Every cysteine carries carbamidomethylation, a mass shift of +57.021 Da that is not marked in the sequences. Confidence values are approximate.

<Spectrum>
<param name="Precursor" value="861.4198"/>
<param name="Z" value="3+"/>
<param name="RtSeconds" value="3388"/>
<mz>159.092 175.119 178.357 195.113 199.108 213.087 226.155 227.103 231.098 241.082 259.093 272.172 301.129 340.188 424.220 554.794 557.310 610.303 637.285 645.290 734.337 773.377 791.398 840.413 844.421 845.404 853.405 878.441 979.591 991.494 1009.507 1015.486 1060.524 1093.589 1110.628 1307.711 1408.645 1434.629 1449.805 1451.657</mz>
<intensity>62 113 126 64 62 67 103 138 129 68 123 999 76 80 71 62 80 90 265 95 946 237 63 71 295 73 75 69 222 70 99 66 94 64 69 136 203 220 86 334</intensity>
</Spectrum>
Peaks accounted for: {"y5": 773.377, "b10": 1009.507, "y4": 610.303, "y3": 424.220, "b10-18": 991.494, "b9-17": 878.441, "y7": 1015.486, "b11^2": 554.794, "imm. W": 159.092}
Candidate: EAEAGRLPANVAAGMEELYWNYK
How sure: 85%
Elemental formula: C115H172N30O36S; Share of listed intensity explained: 13%; Bond coverage: 6 of 22; Measured neutral mass: 2581.238 Da; Order taken from the database: E1-N10, A12-E16, E17-L18, N21-K23

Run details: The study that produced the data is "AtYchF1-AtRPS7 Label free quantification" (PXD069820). The sample was taken from Arabidopsis thaliana. Sample details: material: whole seedlings; time: 11 days old. Digestion enzyme: trypsin. Spectra from Orbitrap Fusion Lumos, fragmentation method HCD.